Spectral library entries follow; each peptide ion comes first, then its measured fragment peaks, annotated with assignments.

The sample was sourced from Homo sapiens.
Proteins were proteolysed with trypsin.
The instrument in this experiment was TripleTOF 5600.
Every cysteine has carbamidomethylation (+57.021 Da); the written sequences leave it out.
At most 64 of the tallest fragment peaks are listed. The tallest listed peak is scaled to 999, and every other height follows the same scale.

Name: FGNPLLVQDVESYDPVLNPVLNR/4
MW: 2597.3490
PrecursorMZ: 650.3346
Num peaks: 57
84.047 113
86.097 285 imm(L/I)
120.079 121 imm(F)
136.078 205 imm(Y)
183.149 113
185.091 141
197.126 313 int(PV)
211.139 254
223.107 120
228.136 113
289.159 197 y2
310.209 113 int(PVL)
312.155 113 int(DPV)
319.140 231 b3
324.229 169
343.157 311 int(VQD)
368.184 113
400.157 113
402.247 318 y3
424.246 170
454.201 113
472.209 149
501.307 291 y4
512.242 254 b5-NH3
530.282 169
559.329 107
581.330 149 y5-NH3
598.329 169
598.366 745 y5
599.342 170
625.334 341 b6-NH3
626.346 79
642.357 282 b6
667.387 121
695.387 113 y6-NH3
712.399 999 y6
712.434 282
723.381 113
724.401 177 b7-NH3
741.420 234 b7
744.357 142
825.480 322 y7
837.310 120
888.456 85
924.559 149 y8
925.498 100
935.496 85
936.451 85
984.502 226 b9
1004.577 92 y9-NH3
1021.575 197
1021.622 310 y9
1022.584 325
1097.462 57
1116.460 56
1136.631 56 y10
1137.668 92
P(correct): 99%

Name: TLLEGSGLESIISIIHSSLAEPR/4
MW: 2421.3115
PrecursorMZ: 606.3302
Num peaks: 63
86.100 485
187.140 222
187.158 159
199.182 147
201.121 104
215.140 190 b2
216.152 104
251.154 135
272.174 800 y2
296.192 230
300.166 127
313.115 127
314.208 159 int(SII)
341.192 199
348.163 112
359.194 144 int(SSLA)
383.216 190
396.142 127
401.234 127
409.289 104
439.730 159 y8-H2O²⁺
448.730 412 y8²⁺
472.244 127 y4
482.228 127
505.276 104 y9²⁺
509.245 128
519.331 104
561.813 127 y10²⁺
585.328 199 y5
625.297 159
630.344 112
640.322 262 b7-H2O
661.863 482 y12²⁺
662.381 415
672.373 254 y6
735.403 112
743.391 95
753.406 222 b8-H2O
755.351 127
759.377 708
759.402 546 y7
761.932 159 y14²⁺
762.420 104
771.426 104 b8
826.945 96
833.449 159
864.417 95
896.411 127
896.451 999 y8
896.483 320
900.457 190 b9
938.496 127
969.493 159 b10-H2O
987.510 160 b10
1009.546 447 y9
1010.495 136
1051.581 135
1052.566 127
1122.602 136
1209.584 95
1209.649 525 y11
1209.691 159
1322.744 222 y12
P(correct): 99%

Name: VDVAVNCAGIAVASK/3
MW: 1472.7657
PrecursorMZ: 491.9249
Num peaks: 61
84.082 121 imm(K-NH3)
86.097 210 imm(L/I)
129.099 176
144.063 121
181.094 121
187.103 213
189.083 285
189.093 213
193.098 138
215.100 227 b2
217.089 155
234.144 162 y2
242.153 227
244.166 113
261.161 138
266.144 104
283.140 108
305.182 299 y3
308.177 109
313.196 138
314.110 121
314.169 243 b3
315.117 110
334.175 138
348.170 125
367.220 147
385.208 423 b4
404.243 155 y4
412.259 419
446.273 125
450.907 250
460.249 121
475.286 331 y5
475.300 193
483.284 121
484.288 141
486.276 135
510.219 113
519.315 245
519.800 113
544.268 140
567.807 121
576.815 823
580.221 113
615.343 104
618.338 145
622.262 113
624.339 143
643.407 177
645.362 158
645.393 999 y7
645.417 176
671.366 109
686.363 126
716.425 312 y8
758.360 140 b7
790.478 155
823.468 157
823.520 768
869.389 121 b9-NH3
886.402 155 b9
P(correct): 99%